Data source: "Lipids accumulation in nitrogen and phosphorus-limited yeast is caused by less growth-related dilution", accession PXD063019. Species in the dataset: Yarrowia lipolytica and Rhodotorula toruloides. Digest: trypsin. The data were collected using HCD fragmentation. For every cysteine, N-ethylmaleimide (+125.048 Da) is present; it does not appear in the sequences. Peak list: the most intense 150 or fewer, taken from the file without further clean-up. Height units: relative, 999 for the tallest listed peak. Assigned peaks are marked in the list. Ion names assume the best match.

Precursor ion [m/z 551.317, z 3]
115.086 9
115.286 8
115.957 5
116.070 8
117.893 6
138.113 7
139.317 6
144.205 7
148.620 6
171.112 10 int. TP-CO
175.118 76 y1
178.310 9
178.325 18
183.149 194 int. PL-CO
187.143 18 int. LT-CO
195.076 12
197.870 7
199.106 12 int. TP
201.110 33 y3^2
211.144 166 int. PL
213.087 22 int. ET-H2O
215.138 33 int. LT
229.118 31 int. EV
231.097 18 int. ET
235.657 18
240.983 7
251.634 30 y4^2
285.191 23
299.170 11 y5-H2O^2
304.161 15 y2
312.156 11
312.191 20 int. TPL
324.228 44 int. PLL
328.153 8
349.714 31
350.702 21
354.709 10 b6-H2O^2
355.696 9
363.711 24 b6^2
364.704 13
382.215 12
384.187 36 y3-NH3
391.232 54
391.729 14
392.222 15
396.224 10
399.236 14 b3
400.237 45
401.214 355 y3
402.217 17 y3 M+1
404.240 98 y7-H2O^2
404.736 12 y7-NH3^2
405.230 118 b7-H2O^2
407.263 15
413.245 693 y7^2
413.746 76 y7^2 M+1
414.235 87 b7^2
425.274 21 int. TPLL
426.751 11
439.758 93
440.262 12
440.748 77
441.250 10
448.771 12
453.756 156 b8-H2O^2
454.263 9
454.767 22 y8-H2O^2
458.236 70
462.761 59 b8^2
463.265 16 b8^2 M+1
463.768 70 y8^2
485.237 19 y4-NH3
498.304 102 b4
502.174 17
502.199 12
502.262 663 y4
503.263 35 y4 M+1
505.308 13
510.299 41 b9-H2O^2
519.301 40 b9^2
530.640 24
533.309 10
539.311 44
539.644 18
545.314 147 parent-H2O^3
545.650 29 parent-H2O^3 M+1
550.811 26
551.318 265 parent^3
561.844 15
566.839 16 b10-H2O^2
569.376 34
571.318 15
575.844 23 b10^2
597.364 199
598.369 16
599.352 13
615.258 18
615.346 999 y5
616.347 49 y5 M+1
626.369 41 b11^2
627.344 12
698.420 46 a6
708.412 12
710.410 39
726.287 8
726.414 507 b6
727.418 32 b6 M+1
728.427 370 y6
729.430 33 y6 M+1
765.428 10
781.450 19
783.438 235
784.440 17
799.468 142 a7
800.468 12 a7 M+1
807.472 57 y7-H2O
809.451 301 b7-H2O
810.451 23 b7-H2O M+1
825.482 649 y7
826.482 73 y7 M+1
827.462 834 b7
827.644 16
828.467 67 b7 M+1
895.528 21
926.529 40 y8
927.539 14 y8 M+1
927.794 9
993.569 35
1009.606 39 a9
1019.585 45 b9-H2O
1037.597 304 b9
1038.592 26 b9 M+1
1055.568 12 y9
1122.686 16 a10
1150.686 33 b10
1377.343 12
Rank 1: LREVVETPLLTPER
Match confidence: high, 99%
Modifications: none
Chemical formula: C73H126N20O23
Theoretical neutral mass: 1650.9305 Da
Backbone bonds with an ion: 11 of 13
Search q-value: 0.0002
Precursor neutral mass: 1650.929 Da